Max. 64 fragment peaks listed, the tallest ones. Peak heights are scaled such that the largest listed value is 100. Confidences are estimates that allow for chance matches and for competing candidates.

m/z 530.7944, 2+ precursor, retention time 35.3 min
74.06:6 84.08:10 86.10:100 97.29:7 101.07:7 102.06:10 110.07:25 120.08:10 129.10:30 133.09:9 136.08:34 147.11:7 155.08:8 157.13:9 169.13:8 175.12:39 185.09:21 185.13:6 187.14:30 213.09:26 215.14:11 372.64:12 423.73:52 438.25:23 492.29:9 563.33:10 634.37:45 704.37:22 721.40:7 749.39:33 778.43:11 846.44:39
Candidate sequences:
- LTPDAAAFVR [99%]
Chemical formula: C48H77N13O14 | Calculated monoisotopic mass: 1059.5713 Da | Explained intensity: 64% | Species: Caulobacter vibrioides | Order not shown by the fragments: L1-T2, A7-V9
Peaks accounted for: 175.12 is y1, 492.29 is y4, 563.33 is y5, 634.37 is y6, 749.39 is y7, 846.44 is y8, 423.73 is y8++, 215.14 is b2, 187.14 is a2, 185.09 is internal-PD-CO, 213.09 is internal-PD, 74.06 is Imm-T, 86.10 is Imm-L/I, 120.08 is Imm-F

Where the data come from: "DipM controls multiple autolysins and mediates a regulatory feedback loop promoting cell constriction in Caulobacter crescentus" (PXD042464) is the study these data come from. Organism of origin: Caulobacter vibrioides. Experimental condition: strain: NA1000 derivative; material: cells; extract: anti-FLAG co-immunoprecipitation after formaldehyde crosslinking. Digestion of the proteins employed trypsin. Fragmentation was carried out by HCD, with Q Exactive Plus as the instrument.